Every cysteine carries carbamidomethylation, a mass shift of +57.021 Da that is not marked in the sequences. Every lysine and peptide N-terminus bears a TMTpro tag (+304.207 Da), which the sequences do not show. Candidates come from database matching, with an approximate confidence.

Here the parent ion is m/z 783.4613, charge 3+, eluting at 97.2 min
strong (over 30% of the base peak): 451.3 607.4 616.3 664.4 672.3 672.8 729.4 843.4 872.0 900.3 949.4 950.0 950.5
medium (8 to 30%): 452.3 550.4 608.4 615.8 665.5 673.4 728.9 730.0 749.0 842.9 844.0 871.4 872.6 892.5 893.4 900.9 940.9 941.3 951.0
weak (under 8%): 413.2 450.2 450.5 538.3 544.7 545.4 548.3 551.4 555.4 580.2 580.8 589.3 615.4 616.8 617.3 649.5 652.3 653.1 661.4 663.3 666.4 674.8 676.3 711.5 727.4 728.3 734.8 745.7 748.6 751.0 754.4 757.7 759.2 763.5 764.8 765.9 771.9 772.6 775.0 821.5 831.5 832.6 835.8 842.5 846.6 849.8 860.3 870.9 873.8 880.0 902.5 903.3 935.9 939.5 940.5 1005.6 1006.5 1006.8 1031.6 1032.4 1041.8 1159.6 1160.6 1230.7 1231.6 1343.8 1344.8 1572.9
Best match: VEQAVAEGAAIIDIGGVK
Confidence in the match: high
Elemental formula: C92[13C]14H180N22[15N]4O32 | Monoisotopic mass: 2347.3608 Da | Error: +0.5 ppm | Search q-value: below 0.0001 | From protein: Dihydropteroate synthase (KY5_5247c, A0A291QFP5) | Species: Streptomyces formicae
Peaks accounted for:
m/z 950.0: b17 2+
m/z 451.3: y1
m/z 729.4: b12 2+
m/z 607.4: y3
m/z 843.4: b14 2+
m/z 672.8: b11 2+
m/z 872.0: b15 2+
m/z 664.4: y4
m/z 900.3: b16 2+
m/z 616.3: b10 2+
m/z 452.3: y1 isotope
m/z 550.4: y2
m/z 665.5: y4 isotope
m/z 608.4: y3 isotope
m/z 892.5: y6
m/z 893.4: y6 isotope
m/z 1005.6: y7
m/z 831.5: b5
m/z 551.4: y2 isotope
m/z 1230.7: b10
m/z 1006.5: y7 isotope
m/z 1343.8: b11
m/z 832.6: b5 isotope
m/z 1159.6: b9
m/z 902.5: b6
m/z 1160.6: b9 isotope
m/z 1231.6: b10 isotope
m/z 1031.6: b7
m/z 1344.8: b11 isotope
m/z 661.4: b3

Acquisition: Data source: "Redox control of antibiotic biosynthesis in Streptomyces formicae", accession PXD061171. The biological source of the sample is Streptomyces formicae. Sample conditions: material: whole-cell biomass; medium: SFM agar; time: 5 days growth. Protease used: trypsin. MS instrument: Orbitrap Eclipse | fragmentation: CID. Fragment tolerance: 0.5 m/z.